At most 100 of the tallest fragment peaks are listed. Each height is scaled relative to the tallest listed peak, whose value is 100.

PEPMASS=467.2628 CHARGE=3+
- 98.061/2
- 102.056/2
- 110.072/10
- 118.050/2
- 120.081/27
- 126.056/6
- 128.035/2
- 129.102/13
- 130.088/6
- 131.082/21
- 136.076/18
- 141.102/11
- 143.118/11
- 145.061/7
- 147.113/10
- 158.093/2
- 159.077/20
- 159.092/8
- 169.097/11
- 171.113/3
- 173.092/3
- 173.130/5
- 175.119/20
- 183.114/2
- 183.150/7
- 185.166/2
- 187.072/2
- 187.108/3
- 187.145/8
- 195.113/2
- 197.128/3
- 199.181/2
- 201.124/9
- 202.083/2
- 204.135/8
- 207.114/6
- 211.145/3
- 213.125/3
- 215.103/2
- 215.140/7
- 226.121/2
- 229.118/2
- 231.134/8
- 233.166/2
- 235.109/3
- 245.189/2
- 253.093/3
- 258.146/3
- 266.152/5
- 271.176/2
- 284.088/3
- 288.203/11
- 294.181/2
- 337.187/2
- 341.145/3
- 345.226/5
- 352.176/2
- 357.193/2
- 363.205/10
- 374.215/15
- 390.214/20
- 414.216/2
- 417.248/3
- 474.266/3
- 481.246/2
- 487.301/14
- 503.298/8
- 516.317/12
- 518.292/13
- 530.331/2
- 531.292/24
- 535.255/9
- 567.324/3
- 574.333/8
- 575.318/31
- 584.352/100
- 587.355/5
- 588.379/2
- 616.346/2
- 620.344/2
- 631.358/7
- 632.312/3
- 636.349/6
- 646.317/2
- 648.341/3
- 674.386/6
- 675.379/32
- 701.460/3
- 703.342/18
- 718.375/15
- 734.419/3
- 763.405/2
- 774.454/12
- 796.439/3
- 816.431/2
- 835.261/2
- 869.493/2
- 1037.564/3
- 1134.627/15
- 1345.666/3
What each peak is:
175.119 → y1+ +R
374.215 → y3+ +AQ
487.301 → y4+ +L
584.352 → y5+ +P
869.493 → y7+ +D[Carbamidomethyl]L
1037.564 → y9+ +PA
1134.627 → y10+ +P
616.346 → y11++ +P
169.097 → b2+ +AP
266.152 → b3+ +P
363.205 → b4+ +P
531.292 → b6+ +PA
703.342 → b7+ +D[Carbamidomethyl]
816.431 → b8+ +L
158.093 → y1-NH3+
357.193 → y3-NH3+
567.324 → y5-NH3+
141.102 → a2+
503.298 → a6+
341.145 → int. PAD[Carbamidomethyl]
535.255 → int. PPPAD[Carbamidomethyl]
648.341 → int. PPPAD[Carbamidomethyl]L
Suggested sequence: APPPPAD[Carbamidomethyl]LPLAQR (0.75)

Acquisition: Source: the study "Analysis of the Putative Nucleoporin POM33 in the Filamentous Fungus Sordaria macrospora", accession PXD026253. The sample is from Sordaria macrospora. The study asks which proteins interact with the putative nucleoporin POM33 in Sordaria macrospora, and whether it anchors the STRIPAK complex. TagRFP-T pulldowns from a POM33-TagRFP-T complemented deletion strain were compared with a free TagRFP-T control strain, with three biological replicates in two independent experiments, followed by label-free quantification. Experimental condition: material: mycelium; medium: biomalt maize medium (BMM), liquid; time: 3 days growth; extract: anti-TagRFP-T pulldown, in-gel tryptic digest. Protein cleavage by trypsin. MS instrument: Q Exactive HF. Where isotope peaks gave a fragment's charge, it was converted to its singly charged m/z.